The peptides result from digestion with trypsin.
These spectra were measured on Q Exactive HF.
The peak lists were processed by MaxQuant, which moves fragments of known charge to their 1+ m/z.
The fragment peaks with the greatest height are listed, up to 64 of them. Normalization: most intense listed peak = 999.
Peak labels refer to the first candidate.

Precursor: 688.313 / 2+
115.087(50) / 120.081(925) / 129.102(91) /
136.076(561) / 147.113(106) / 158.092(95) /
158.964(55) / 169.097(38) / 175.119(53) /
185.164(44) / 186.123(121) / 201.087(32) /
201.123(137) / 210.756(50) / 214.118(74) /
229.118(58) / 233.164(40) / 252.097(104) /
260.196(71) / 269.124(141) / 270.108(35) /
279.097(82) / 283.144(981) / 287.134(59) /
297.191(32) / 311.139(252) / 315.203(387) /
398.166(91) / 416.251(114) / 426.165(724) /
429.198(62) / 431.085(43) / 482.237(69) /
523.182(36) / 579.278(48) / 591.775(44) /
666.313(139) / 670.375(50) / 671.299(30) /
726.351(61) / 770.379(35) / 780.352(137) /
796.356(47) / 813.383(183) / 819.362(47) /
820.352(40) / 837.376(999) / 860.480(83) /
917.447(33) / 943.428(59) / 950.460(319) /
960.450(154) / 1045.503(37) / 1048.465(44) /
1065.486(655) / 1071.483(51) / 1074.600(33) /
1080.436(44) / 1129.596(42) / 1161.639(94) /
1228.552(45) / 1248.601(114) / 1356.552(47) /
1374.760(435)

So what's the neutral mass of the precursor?
Subtract 1.00728 from the m/z and multiply the result by 2: 1374.611 Da.

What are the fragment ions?
147.11 is y1, 315.20 is y3, 416.25 is y4, 579.28 is y5, 666.31 is y6, 780.35 is y7, 837.38 is y8, 950.46 is y9, 1065.49 is y10, 1228.55 is y11, 311.14 is b2, 426.17 is b3, 129.10 is y1-H2O, 201.12 is y2-NH3, 297.19 is y3-H2O, 819.36 is y8-H2O, 820.35 is y8-NH3, 1048.47 is y10-NH3, 283.14 is a2, 398.17 is a3, 169.10 is internal-PA, 229.12 is internal-DI, 279.10 is internal-YD, 120.08 is imm F, 136.08 is imm Y

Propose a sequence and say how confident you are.
FYDIGNSM[Dioxidation]TPAK
Probability: 90%
Not ruled out: none found

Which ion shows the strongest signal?
The peak at m/z 837.376 is assigned to y8, which represents the last 8 residues (GNSMTPAK), charge 1+.

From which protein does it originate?
Fe-S oxidoreductase (NCAV_0726, A0A2K5AQL7), residues 492 to 503.